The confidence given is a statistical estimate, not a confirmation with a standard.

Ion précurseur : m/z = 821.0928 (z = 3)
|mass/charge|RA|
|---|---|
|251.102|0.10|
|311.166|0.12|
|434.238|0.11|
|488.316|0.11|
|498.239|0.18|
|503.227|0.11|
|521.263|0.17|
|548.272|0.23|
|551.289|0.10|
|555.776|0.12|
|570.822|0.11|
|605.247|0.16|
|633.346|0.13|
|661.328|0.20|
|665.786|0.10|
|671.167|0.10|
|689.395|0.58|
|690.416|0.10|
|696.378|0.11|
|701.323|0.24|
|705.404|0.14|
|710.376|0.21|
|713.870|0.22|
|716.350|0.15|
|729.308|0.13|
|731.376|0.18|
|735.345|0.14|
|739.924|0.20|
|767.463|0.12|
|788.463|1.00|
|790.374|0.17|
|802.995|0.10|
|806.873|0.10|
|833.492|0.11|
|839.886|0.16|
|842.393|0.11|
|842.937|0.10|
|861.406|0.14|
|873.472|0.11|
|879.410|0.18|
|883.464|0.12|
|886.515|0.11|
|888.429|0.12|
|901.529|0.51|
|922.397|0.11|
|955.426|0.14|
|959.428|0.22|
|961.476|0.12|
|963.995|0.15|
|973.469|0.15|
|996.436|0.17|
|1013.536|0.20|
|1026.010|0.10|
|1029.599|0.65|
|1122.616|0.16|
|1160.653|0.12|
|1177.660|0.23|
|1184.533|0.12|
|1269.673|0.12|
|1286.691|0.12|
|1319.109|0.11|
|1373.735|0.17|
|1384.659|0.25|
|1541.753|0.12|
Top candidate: VFDWIEANLSEQQIVSNTLVR (prob. 99%)
Modifications: none; Matched intensity: 34%; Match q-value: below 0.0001; Taxon: Homo sapiens; Residues the ladder does not order: V1-I5, N8-L9, E11-Q12, S16-N17, T18-R21
What each peak is: 488.316 -> y4 | 570.822 -> y10-NH3^2 | 661.328 -> b5 | 689.395 -> y6 | 788.463 -> y7 | 790.374 -> b6 | 861.406 -> b7 | 901.529 -> y8 | 1029.599 -> y9 | 1269.673 -> y11-NH3 | 1286.691 -> y11 | 1373.735 -> y12

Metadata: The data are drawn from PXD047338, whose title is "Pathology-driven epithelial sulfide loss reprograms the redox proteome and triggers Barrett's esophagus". The sample material stems from Homo sapiens. The sample: material: esophageal biopsy. Enzyme: trypsin. The data come from timsTOF Pro 2.